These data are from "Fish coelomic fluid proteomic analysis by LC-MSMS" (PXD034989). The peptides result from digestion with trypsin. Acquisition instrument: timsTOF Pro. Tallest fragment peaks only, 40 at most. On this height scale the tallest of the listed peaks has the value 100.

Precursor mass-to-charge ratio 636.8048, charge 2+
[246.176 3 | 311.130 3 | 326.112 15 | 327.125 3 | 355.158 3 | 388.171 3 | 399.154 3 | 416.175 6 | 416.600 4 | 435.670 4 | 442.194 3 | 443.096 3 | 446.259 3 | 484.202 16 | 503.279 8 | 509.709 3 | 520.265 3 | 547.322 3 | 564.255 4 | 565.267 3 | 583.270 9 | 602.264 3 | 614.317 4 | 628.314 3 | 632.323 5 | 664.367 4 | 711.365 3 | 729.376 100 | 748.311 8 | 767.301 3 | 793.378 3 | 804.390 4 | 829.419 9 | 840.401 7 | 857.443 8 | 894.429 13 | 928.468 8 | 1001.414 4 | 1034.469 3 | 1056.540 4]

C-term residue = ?
Lysine, written K.

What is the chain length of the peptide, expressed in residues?
12 amino acid residues.

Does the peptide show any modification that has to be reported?
Negative.

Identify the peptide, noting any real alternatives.
DTQAQPEGAEVK
Chance of being right: 0.99

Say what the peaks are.
m/z 246.18: y2
m/z 327.13: b3-H2O
m/z 355.16: int. QPE
m/z 399.15: b4-NH3
m/z 416.18: b4
m/z 446.26: y4
m/z 484.20: int. PEGAE
m/z 503.28: y5
m/z 583.27: int. PEGAEV
m/z 614.32: y6-H2O
m/z 632.32: y6
m/z 711.37: y7-H2O
m/z 729.38: y7
m/z 840.40: y8-NH3
m/z 857.44: y8
m/z 928.47: y9
m/z 1056.54: y10

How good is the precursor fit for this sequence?
Calculated m/z 636.8070 implies an error of -3.4 ppm.